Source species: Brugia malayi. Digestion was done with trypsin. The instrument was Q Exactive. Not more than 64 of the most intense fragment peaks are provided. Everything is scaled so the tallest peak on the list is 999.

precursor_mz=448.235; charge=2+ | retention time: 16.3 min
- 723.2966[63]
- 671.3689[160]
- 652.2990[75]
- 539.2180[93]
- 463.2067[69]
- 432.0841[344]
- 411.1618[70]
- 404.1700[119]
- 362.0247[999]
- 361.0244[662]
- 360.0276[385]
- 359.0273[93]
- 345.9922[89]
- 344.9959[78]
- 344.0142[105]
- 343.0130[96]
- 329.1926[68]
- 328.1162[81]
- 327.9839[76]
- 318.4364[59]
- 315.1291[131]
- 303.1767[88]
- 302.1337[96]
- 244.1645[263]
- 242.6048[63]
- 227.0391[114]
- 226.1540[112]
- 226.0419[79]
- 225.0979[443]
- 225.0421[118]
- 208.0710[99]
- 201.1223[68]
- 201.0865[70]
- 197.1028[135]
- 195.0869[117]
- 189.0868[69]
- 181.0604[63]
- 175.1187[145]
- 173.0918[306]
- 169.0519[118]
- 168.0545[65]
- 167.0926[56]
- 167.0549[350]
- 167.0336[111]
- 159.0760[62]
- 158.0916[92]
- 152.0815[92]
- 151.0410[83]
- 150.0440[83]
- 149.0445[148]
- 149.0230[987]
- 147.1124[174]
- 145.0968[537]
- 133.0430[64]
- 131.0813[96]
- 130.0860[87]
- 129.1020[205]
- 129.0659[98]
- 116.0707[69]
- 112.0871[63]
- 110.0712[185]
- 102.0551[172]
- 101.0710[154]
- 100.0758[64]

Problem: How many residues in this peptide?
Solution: The peptide is 8 residues long.

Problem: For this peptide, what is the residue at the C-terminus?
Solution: Residue: lysine (K).

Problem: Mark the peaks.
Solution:
147.1124: y(1)
244.1645: y(2)
671.3689: y(6)
225.0979: b(2)
411.1618: b(4)
539.2180: b(5)
652.2990: b(6)
129.1020: y(1)-18
130.0860: y(1)-17
226.1540: y(2)-18
197.1028: a(2)
101.0710: Imm-Q
102.0551: Imm-E
110.0712: Imm-H

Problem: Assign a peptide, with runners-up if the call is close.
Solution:
  SHGEQLPK (prob. 99%)

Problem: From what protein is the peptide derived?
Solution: Cytochrome b-c1 complex subunit 7 (Bm496, A0A4E9F114), residues 102 to 109; the same sequence is also encoded elsewhere (other genes: 2).

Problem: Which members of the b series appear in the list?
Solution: b2, b4, b5 and b6.

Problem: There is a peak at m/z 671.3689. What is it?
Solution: Peak m/z 671.3689 -> y(6): the last 6 residues (GEQLPK), charge 1+.